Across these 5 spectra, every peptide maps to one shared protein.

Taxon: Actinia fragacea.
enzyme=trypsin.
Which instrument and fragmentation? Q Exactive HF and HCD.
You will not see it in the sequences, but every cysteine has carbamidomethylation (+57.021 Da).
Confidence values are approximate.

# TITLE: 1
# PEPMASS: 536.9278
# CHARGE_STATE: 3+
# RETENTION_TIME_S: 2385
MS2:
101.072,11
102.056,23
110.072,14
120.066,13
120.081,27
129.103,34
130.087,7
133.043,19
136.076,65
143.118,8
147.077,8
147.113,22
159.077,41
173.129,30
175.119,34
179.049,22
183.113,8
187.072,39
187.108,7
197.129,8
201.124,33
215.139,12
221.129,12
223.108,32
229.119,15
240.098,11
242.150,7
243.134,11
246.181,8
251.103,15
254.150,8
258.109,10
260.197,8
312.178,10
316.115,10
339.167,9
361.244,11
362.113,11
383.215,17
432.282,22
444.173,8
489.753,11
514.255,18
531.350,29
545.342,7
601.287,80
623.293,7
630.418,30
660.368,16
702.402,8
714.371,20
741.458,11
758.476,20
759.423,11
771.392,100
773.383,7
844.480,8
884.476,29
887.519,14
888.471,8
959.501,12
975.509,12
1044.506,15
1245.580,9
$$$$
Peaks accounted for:
- 110.072: immonium H
- 133.043: immonium C(cam)
- 136.076: immonium Y
- 173.129: a2
- 175.119: y1
- 183.113: b2-H2O
- 201.124: b2
- 223.108: int. SY-CO
- 251.103: int. SY
- 312.178: y2
- 362.113: int. SNC
- 383.215: y3
- 514.255: y4
- 601.287: y5
- 623.293: y11^2
- 714.371: y6
- 771.392: y7
- 884.476: y8
- 1044.506: y9
- 1245.580: y11
Candidates, best first:
1. ISYSNCLGISMAHR, secure, 99%

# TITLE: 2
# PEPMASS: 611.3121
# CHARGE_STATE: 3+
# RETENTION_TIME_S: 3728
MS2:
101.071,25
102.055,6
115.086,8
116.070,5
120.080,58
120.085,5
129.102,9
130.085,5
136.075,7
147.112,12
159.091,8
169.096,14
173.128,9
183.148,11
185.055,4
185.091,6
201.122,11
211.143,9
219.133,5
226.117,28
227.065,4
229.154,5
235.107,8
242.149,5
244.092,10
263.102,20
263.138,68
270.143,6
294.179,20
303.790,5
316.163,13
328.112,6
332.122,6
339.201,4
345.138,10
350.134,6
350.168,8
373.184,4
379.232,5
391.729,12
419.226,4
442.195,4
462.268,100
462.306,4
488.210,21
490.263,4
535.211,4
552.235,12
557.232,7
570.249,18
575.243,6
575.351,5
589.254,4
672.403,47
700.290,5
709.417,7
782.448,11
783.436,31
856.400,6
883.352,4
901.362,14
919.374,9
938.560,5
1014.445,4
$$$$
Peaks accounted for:
- 101.071: a1
- 120.080: immonium F
- 129.102: y1-H2O
- 130.085: y1-NH3
- 147.112: y1
- 169.096: int. PA
- 173.128: int. SI-CO
- 183.148: int. PI-CO
- 201.122: int. SI
- 211.143: int. PI
- 226.117: int. PQ
- 227.065: b2-NH3
- 235.107: int. FD-CO
- 242.149: int. IQ
- 244.092: b2
- 263.102: int. FD
- 294.179: y2
- 316.163: int. PAF
- 328.112: b3-NH3
- 332.122: int. FDS-H2O
- 339.201: int. IQP
- 345.138: b3
- 350.134: int. FDS
- 373.184: int. PQF
- 379.232: int. PIPA
- 442.195: b4
- 462.268: y4
- 488.210: int. PQFD
- 552.235: b5-H2O
- 570.249: b5
- 575.243: int. PQFDS
- 575.351: y5
- 672.403: y6
- 700.290: b6-NH3
- 783.436: y7-NH3
- 901.362: b8-H2O
- 919.374: b8
- 1014.445: b9-H2O
Candidates, best first:
1. QDTPQFDSIQPIPAFK, secure, 99%

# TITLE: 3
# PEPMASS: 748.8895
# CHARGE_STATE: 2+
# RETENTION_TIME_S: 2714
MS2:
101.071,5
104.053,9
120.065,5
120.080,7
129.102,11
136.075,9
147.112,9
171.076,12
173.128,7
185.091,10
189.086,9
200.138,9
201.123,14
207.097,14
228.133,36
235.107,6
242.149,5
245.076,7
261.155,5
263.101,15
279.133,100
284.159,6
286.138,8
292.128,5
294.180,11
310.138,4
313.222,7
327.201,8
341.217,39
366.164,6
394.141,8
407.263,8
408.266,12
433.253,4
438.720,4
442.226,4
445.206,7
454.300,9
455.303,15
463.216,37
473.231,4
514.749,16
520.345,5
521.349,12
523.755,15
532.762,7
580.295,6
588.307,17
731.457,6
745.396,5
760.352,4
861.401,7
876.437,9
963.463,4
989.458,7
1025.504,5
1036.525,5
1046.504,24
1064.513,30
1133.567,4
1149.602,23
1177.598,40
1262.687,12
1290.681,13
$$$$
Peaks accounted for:
- 104.053: immonium M
- 120.065: y1
- 136.075: immonium Y
- 189.086: y2-H2O
- 207.097: y2
- 433.253: b3
- 438.720: b8^2
- 473.231: b9-H2O^2
- 523.755: b10-H2O^2
- 532.762: b10^2
- 580.295: b11-H2O^2
- 745.396: b7
- 876.437: b8
- 963.463: b9
- 1036.525: a10
- 1046.504: b10-H2O
- 1064.513: b10
- 1149.602: a11
- 1177.598: b11
- 1262.687: a12
- 1290.681: b12
Candidates, best first:
1. YIRPTGGMSTIIST, secure, 99%

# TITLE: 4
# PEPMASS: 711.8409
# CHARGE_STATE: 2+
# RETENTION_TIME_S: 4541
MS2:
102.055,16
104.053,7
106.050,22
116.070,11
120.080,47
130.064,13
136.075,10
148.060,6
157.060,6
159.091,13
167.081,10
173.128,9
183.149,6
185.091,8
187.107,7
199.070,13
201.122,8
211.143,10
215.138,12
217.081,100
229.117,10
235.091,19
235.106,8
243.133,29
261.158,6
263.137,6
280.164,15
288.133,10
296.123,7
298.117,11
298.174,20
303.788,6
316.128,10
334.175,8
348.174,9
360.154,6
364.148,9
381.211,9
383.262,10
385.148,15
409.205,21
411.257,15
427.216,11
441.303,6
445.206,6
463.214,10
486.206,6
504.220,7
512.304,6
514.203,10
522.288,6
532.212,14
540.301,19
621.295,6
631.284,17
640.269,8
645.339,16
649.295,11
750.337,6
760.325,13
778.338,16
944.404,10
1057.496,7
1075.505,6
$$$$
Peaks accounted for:
- 102.055: a1
- 106.050: y1
- 120.080: immonium F
- 159.091: immonium W
- 167.081: int. PS-H2O
- 173.128: int. SL-CO
- 185.091: int. PS
- 201.122: int. SL
- 215.138: int. IE-CO
- 217.081: y2-H2O
- 229.117: int. VE
- 235.091: y2
- 235.106: int. SF
- 243.133: int. IE
- 280.164: int. PSL-H2O
- 288.133: a2
- 298.117: b2-H2O
- 298.174: int. PSL
- 316.128: b2
- 334.175: int. SFV
- 348.174: y3
- 385.148: b3-H2O
- 411.257: int. PSLI
- 427.216: int. EPSL
- 463.214: int. SFVE
- 532.212: b4-H2O
- 540.301: int. PSLIE
- 631.284: b5-H2O
- 645.339: y6
- 649.295: b5
- 750.337: a6
- 760.325: b6-H2O
- 778.338: b6
- 944.404: b8-H2O
- 1057.496: b9-H2O
- 1075.505: b9
Candidates, best first:
1. EWSFVEPSLIES, secure, 99%

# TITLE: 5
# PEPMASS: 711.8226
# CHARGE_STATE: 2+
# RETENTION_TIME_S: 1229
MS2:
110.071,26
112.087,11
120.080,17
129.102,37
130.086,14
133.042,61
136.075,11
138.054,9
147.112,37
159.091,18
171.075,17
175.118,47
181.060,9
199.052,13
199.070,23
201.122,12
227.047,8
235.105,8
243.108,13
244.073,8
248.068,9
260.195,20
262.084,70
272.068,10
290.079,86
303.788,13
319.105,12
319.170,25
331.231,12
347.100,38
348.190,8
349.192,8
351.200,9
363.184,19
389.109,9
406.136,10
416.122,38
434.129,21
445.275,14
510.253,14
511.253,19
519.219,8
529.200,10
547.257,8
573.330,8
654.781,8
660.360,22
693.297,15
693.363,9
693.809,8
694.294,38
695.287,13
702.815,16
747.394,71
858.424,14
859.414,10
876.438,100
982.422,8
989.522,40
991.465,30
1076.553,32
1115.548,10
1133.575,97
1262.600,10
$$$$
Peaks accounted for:
- 129.102: y1-H2O
- 130.086: y1-NH3
- 133.042: a1
- 147.112: y1
- 201.122: int. SI
- 243.108: int. QN
- 260.195: y2
- 262.084: a2
- 272.068: b2-H2O
- 290.079: b2
- 319.105: a3
- 331.231: y3
- 347.100: b3
- 406.136: a4
- 416.122: b4-H2O
- 434.129: b4
- 445.275: y4
- 529.200: b5-H2O
- 573.330: y5
- 660.360: y6
- 702.815: parent-H2O^2
- 747.394: y7
- 858.424: y8-H2O
- 859.414: y8-NH3
- 876.438: y8
- 989.522: y9
- 1076.553: y10
- 1115.548: y11-H2O
- 1133.575: y11
- 1262.600: y12
Candidates, best first:
1. CEGSIESSQNALK, probable, 90%

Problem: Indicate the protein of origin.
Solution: Amine oxidase (LOC116296883, A0A6P8HWT9, Actinia tenebrosa).

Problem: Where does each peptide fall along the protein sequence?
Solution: EWSFVEPSLIES (169-180), YIRPTGGMSTIIST (280-293), QDTPQFDSIQPIPAFK (356-371), ISYSNCLGISMAHR (398-411), CEGSIESSQNALK (517-529).

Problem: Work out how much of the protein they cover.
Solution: 69 of 564 residues, which is 12%.